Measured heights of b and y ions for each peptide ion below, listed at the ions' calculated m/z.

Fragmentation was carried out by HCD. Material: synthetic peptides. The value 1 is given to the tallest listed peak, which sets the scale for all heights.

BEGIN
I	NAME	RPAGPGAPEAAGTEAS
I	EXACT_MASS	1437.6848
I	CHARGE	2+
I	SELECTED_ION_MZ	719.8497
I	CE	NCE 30
106.050(0.07) "y1+"
177.087(0.16) "y2+"
407.177(0.09) "y4+"
417.217(0.18) "b9++"
452.735(0.58) "b10++"
488.254(0.70) "b11++"
516.765(0.33) "b12++"
567.289(0.33) "b13++"
607.331(1.00) "b7+"
631.810(0.33) "b14++"
667.328(0.11) "b15++"
832.368(0.16) "y9+"
833.426(0.27) "b9+"
904.464(0.54) "b10+"
975.501(0.74) "b11+"
1032.522(0.34) "b12+"
1133.570(0.26) "b13+"
1262.612(0.17) "b14+"
END

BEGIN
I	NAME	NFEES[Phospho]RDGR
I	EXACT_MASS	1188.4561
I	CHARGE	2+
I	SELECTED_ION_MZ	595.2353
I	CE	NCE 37
175.119(0.13) "y1+"
232.140(1.00) "y2+"
252.138(0.06) "y4++"
262.119(0.13) "b2+"
347.167(0.07) "y3+"
391.161(0.06) "b3+"
END

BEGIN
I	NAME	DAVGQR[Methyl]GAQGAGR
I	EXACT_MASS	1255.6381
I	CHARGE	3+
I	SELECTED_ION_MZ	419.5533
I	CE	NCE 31
175.119(0.02) "y1+"
187.071(0.15) "b2+"
232.140(0.01) "y2+"
286.140(0.01) "b3+"
360.199(0.07) "y4+"
385.201(0.02) "b8++"
393.720(0.02) "y8++"
449.230(0.02) "b9++"
457.749(0.06) "y9++"
477.741(0.11) "b10++"
486.260(1.00) "y10++"
488.258(0.03) "y5+"
535.794(0.52) "y11++"
559.295(0.01) "y6+"
571.313(0.01) "y12++"
616.316(0.07) "y7+"
769.395(0.02) "b8+"
END

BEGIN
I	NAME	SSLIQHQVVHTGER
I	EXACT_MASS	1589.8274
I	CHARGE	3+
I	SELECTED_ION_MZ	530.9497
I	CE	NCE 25
175.071(0.13) "b2+"
175.119(0.06) "y1+"
288.155(0.25) "b3+"
300.148(0.20) "y5++"
349.683(0.04) "y6++"
361.183(0.09) "y3+"
397.711(0.05) "b7++"
399.217(0.04) "y7++"
401.239(0.11) "b4+"
447.246(0.07) "b8++"
462.231(0.23) "y4+"
463.246(0.10) "y8++"
529.298(0.01) "b5+"
531.776(0.79) "y9++"
565.309(0.16) "b10++"
595.805(0.66) "y10++"
599.290(0.38) "y5+"
615.833(0.06) "b11++"
644.344(0.03) "b12++"
652.347(1.00) "y11++"
666.357(0.04) "b6+"
698.358(0.15) "y6+"
708.889(0.66) "y12++"
752.405(0.09) "y13++"
794.416(0.04) "b7+"
797.426(0.08) "y7+"
893.484(0.09) "b8+"
925.485(0.09) "y8+"
992.552(0.10) "b9+"
1062.544(0.03) "y9+"
END

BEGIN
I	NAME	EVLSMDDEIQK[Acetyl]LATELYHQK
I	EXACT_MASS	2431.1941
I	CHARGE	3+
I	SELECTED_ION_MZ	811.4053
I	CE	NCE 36
138.089(0.13) "y2++"
147.113(0.12) "y1+"
229.118(1.00) "b2+"
275.171(0.31) "y2+"
342.202(0.09) "b3+"
412.230(0.96) "y3+"
560.275(0.03) "b5+"
575.294(0.40) "y4+"
688.378(0.41) "y5+"
817.420(0.27) "y6+"
918.468(0.51) "y7+"
989.505(0.74) "y8+"
1102.589(0.58) "y9+"
1272.695(0.28) "y10+"
1400.753(0.11) "y11+"
END

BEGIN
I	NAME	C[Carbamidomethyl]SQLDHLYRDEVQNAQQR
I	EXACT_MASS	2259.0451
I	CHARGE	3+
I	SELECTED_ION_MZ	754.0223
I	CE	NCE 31
175.119(0.14) "y1+"
248.070(0.19) "b2+"
303.178(0.02) "y2+"
376.129(0.32) "b3+"
431.236(0.06) "y3+"
489.213(0.07) "b4+"
502.273(0.09) "y4+"
604.240(0.03) "b5+"
616.316(0.18) "y5+"
622.311(0.17) "y10++"
644.791(0.03) "b10++"
703.842(0.35) "y11++"
709.312(0.14) "b11++"
741.298(0.07) "b6+"
744.375(0.20) "y6+"
758.846(0.03) "b12++"
760.384(0.30) "y12++"
828.914(1.00) "y13++"
843.443(0.14) "y7+"
854.383(0.08) "b7+"
886.427(0.71) "y14++"
942.969(0.56) "y15++"
972.486(0.11) "y8+"
1006.998(0.25) "y16++"
1050.515(0.17) "y17++"
1087.513(0.07) "y9+"
END